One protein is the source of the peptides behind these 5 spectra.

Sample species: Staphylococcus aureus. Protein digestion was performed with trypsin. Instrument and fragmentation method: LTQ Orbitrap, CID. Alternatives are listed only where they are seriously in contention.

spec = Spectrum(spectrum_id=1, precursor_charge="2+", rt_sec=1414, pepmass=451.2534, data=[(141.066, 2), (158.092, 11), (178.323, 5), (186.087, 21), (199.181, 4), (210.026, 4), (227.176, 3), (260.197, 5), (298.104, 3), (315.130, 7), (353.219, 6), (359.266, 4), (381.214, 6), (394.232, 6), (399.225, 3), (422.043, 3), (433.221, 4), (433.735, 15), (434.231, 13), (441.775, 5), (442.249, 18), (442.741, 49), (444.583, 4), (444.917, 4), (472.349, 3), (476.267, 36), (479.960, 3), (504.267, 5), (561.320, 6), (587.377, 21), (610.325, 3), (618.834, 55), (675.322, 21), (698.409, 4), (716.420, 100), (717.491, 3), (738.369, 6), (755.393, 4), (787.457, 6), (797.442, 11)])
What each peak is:
| m/z | ion |
|---|---|
| 158.092 | a2 |
| 186.087 | b2 |
| 260.197 | y2 |
| 298.104 | b3-NH3 |
| 315.130 | b3 |
| 359.266 | y3 |
| 394.232 | y7 2+ |
| 442.249 | parent-H2O 2+ |
| 442.741 | parent-NH3 2+ |
| 472.349 | y4 |
| 587.377 | y5 |
| 698.409 | y6-H2O |
| 716.420 | y6 |
| 738.369 | b7-NH3 |
| 755.393 | b7 |
| 787.457 | y7 |
First choice: NAEDLVLK
ID confidence: 99%
Other contenders: nothing close

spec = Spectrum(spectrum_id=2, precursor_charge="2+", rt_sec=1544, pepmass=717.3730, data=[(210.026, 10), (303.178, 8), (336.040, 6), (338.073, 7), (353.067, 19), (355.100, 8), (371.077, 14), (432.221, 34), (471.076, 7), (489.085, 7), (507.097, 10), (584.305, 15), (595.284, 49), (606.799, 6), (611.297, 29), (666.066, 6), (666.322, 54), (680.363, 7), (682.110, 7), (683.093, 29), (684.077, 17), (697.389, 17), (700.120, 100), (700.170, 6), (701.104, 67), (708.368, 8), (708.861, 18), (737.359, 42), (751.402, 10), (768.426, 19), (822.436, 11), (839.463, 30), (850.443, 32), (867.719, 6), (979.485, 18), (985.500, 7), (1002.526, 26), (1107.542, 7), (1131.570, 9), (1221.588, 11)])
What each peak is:
| m/z | ion |
|---|---|
| 303.178 | y2 |
| 432.221 | y3 |
| 584.305 | b5 |
| 595.284 | y4 |
| 611.297 | y10 2+ |
| 666.322 | y5 |
| 680.363 | b6-NH3 |
| 697.389 | b6 |
| 708.368 | parent-H2O 2+ |
| 708.861 | parent-NH3 2+ |
| 737.359 | y6 |
| 751.402 | b7-NH3 |
| 768.426 | b7 |
| 822.436 | b8-NH3 |
| 839.463 | b8 |
| 850.443 | y7 |
| 979.485 | y8 |
| 985.500 | b9-NH3 |
| 1002.526 | b9 |
| 1107.542 | y9 |
| 1131.570 | b10 |
| 1221.588 | y10 |
First choice: VINQELAAYEQR
ID confidence: 99%
Other contenders: nothing close

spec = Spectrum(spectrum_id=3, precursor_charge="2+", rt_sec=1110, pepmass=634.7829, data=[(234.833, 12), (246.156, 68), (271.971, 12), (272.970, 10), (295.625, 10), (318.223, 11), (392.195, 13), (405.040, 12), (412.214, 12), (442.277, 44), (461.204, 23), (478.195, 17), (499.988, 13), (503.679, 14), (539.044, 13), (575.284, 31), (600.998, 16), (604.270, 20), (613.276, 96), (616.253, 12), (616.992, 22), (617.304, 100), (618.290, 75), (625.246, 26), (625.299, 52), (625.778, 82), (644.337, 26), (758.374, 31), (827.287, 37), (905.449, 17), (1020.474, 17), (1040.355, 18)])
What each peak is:
| m/z | ion |
|---|---|
| 442.277 | y4 |
| 478.195 | TDFN internal |
| 625.778 | parent-H2O 2+ |
| 644.337 | y6 |
| 758.374 | y7 |
| 827.287 | b7 |
| 905.449 | y8 |
| 1020.474 | y9 |
First choice: M[Oxidation]TDFNSDPAVR
ID confidence: 99%
Other contenders: nothing close

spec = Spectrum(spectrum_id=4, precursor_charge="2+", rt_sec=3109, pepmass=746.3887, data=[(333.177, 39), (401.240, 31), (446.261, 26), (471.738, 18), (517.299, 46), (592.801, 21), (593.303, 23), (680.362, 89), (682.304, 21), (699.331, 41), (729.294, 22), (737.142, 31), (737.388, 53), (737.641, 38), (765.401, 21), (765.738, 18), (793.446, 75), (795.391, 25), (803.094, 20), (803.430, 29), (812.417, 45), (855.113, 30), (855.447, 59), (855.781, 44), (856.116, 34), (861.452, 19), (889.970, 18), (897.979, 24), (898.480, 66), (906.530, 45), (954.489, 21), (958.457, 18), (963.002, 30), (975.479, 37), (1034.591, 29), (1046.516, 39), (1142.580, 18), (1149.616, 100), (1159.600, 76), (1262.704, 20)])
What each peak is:
| m/z | ion |
|---|---|
| 333.177 | y3 |
| 446.261 | y4 |
| 517.299 | y5 |
| 680.362 | y6 |
| 682.304 | b6-NH3 |
| 699.331 | b6 |
| 737.388 | parent-H2O 2+ |
| 793.446 | y7 |
| 795.391 | b7-NH3 |
| 812.417 | b7 |
| 906.530 | y8 |
| 958.457 | b8-NH3 |
| 975.479 | b8 |
| 1034.591 | y9 |
| 1046.516 | b9 |
| 1142.580 | b10-NH3 |
| 1149.616 | y10 |
| 1159.600 | b10 |
| 1262.704 | y11 |
First choice: DNIDQLLYAIADK
ID confidence: 99%
Other contenders: nothing close

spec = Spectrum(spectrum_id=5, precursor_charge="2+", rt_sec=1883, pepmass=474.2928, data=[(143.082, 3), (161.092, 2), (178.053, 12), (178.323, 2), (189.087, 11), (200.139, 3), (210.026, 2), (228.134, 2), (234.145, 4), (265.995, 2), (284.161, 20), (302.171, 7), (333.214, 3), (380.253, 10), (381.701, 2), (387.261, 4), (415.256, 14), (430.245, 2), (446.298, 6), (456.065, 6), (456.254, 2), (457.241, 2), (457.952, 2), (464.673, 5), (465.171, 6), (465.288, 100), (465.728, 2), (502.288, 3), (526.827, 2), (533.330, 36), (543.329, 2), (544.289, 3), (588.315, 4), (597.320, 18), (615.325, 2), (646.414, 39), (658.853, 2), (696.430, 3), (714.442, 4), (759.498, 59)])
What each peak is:
| m/z | ion |
|---|---|
| 161.092 | a2 |
| 189.087 | b2 |
| 234.145 | y2 |
| 284.161 | b3-H2O |
| 302.171 | b3 |
| 333.214 | y3 |
| 380.253 | y7 2+ |
| 387.261 | a4 |
| 415.256 | b4 |
| 446.298 | y4 |
| 465.288 | parent-H2O 2+ |
| 502.288 | b5 |
| 533.330 | y5 |
| 646.414 | y6 |
| 696.430 | b7-H2O |
| 714.442 | b7 |
| 759.498 | y7 |
First choice: STLLSIVSK
ID confidence: 99%
Other contenders: nothing close

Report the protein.
GTPase Obg (obg, Q99TK9).

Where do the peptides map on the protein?
NAEDLVLK (81-88), STLLSIVSK (172-180), VINQELAAYEQR (260-271), DNIDQLLYAIADK (315-327), MTDFNSDPAVR (383-393).

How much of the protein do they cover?
Coverage by residue: 53 of 430 (12%).